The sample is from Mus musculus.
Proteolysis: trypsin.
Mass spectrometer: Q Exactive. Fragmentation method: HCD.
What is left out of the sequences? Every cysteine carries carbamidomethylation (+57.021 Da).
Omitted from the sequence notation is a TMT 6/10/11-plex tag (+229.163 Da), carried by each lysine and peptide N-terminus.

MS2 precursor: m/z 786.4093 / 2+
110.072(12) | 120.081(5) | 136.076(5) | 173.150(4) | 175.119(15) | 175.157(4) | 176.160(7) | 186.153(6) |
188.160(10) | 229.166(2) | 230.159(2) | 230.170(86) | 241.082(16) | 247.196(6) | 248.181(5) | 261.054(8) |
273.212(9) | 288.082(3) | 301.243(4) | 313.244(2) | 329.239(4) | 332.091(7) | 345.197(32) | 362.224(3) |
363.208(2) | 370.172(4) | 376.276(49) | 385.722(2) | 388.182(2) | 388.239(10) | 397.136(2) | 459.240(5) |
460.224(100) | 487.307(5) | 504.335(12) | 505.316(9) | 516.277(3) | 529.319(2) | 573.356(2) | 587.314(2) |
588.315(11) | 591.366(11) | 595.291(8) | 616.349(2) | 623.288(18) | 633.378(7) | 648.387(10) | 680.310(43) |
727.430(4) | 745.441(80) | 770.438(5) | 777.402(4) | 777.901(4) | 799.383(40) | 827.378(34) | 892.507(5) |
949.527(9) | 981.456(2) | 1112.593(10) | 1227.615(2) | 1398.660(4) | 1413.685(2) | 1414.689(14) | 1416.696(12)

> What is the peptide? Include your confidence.
DDYGFPGSQK
Estimated confidence: very high, 99%

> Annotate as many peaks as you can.
120.081 [imm F], 136.076 [imm Y], 230.170 [cleaved tag], 345.197 [b1], 370.172 [int. PGSQ], 376.276 [y1], 460.224 [b2], 487.307 [y2-NH3], 504.335 [y2], 573.356 [y3-H2O], 591.366 [y3], 595.291 [a3], 623.288 [b3], 648.387 [y4], 680.310 [b4], 727.430 [y5-H2O], 745.441 [y5], 777.402 [parent-H2O^2+], 777.901 [parent-NH3^2+], 799.383 [a5], 827.378 [b5], 892.507 [y6], 949.527 [y7], 981.456 [b7], 1112.593 [y8], 1227.615 [y9]

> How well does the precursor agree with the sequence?
The computed m/z is 786.4089; the error is therefore +0.5 ppm.

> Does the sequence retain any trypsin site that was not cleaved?
The peptide contains none.